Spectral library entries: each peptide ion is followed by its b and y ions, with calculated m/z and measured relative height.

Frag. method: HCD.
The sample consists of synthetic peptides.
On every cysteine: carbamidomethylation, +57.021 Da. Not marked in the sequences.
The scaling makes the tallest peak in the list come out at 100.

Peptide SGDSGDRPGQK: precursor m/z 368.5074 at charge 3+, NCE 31
145.061 <100> "b2"
422.717 <88> "y8^2"
147.113 <53> "y1"
757.395 <43> "y7"
844.427 <33> "y8"
260.088 <31> "b3"
429.246 <29> "y4"
379.201 <25> "y7^2"
508.741 <22> "y10^2"
585.347 <14> "y5"
480.231 <13> "y9^2"
293.177 <11> "y5^2"

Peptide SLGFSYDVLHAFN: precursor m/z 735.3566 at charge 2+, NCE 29
258.145 <100> "b3"
1065.500 <90> "y9"
201.123 <85> "b2"
1269.590 <76> "y11"
488.225 <60> "y4"
978.468 <38> "y8"
815.405 <33> "y7"
601.309 <24> "y5"
133.061 <22> "y1"
700.378 <21> "y6"
405.213 <15> "b4"
1212.568 <11> "y10"
280.129 <9> "y2"
1119.547 <8> "b10"
492.245 <7> "b5"

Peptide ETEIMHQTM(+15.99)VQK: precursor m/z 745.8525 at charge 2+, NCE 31
887.440 <100> "y7"
360.140 <86> "b3"
1018.481 <74> "y8"
750.381 <47> "y6"
147.113 <36> "y1"
622.323 <34> "y5"
741.324 <33> "b6"
869.382 <33> "b7"
473.224 <31> "b4"
1216.534 <31> "b10"
275.171 <30> "y2"
444.224 <30> "y7^2"
681.331 <30> "y11^2"
1117.465 <28> "b9"
231.098 <23> "b2"
374.240 <22> "y3"
970.430 <20> "b8"
509.744 <19> "y8^2"
630.807 <15> "y10^2"
566.286 <15> "y9^2"
1131.565 <15> "y9"
521.275 <13> "y4"
1344.592 <11> "b11"
559.236 <6> "b9^2"
1260.608 <4> "y10"
672.800 <3> "b11^2"